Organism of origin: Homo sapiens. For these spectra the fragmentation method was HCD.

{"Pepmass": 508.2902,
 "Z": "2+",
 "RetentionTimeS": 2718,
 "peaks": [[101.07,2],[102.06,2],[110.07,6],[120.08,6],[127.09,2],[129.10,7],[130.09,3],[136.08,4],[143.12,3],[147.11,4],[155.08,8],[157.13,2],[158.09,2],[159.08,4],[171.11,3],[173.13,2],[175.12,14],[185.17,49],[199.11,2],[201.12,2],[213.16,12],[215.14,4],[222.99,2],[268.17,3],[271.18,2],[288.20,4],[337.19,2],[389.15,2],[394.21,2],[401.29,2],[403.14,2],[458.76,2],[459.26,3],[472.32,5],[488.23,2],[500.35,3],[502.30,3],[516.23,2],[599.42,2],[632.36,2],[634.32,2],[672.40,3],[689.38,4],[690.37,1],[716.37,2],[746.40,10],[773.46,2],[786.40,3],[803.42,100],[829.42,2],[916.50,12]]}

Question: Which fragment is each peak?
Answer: 175.12 [y(1) +R]; 288.20 [y(2) +L]; 401.29 [y(3) +L]; 472.32 [y(4) +A]; 632.36 [y(5) +C(+57.02)]; 689.38 [y(6) +G]; 746.40 [y(7) +G]; 803.42 [y(8) +G]; 916.50 [y(9) +L]; 458.76 [y(9)++]; 213.16 [b(2) +VL]; 158.09 [y(1)-NH3]; 271.18 [y(2)-NH3]; 786.40 [y(8)-NH3]; 185.17 [a(2)]; 143.12 [internal-LG-CO]; 171.11 [internal-LG]

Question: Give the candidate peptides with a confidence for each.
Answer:
  VLGGGC(+57.02)ALLR: 0.99

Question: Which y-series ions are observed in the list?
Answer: y1, y2, y3, y4, y5, y6, y7, y8 and y9.

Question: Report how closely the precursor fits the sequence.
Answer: A theoretical m/z of 508.2895 puts the error at +1.4 ppm.

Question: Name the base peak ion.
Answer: The peak at m/z 803.42 is assigned to y(8), which represents the last 8 residues (GGGCALLR), charge 1+.

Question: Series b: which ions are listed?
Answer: b2.